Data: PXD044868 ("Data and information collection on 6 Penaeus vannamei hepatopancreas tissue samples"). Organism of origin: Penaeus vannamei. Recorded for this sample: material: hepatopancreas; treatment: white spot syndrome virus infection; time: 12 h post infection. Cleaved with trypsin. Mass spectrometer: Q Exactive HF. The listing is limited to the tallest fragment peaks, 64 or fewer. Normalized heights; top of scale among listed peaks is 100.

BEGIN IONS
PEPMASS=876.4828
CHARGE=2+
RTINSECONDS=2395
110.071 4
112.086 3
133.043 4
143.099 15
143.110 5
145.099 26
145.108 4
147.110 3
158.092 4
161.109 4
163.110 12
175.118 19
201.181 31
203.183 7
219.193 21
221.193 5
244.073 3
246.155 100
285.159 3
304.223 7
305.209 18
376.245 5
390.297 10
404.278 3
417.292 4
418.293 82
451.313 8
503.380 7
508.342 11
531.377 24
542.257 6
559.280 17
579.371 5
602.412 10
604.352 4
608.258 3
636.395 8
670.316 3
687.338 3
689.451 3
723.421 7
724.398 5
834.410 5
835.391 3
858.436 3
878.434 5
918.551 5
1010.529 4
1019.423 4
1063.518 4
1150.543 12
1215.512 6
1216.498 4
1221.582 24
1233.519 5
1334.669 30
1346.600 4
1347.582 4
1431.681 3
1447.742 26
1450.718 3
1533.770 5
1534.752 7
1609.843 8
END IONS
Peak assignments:
y1	175.12
y2	246.16
y5	559.28
y6	687.34
y7	834.41
y9	1063.52
y10	1150.54
y11	1221.58
y12	1334.67
b1	418.29
b2	531.38
b3	602.41
b4	689.45
b6	918.55
y1-NH3	158.09
y5-NH3	542.26
y6-NH3	670.32
a1	390.30
a2	503.38
Imm-R-NH3	112.09
whole tag	305.21
Peptide candidates:
1. (+304.21)-LIASTQFQPTDAR (confidence 99%)
Mods: an iTRAQ 8-plex tag on the N-terminus
Matched intensity: 55%
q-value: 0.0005
Protein: Aminopeptidase (C7M84_014558, A0A423ST31)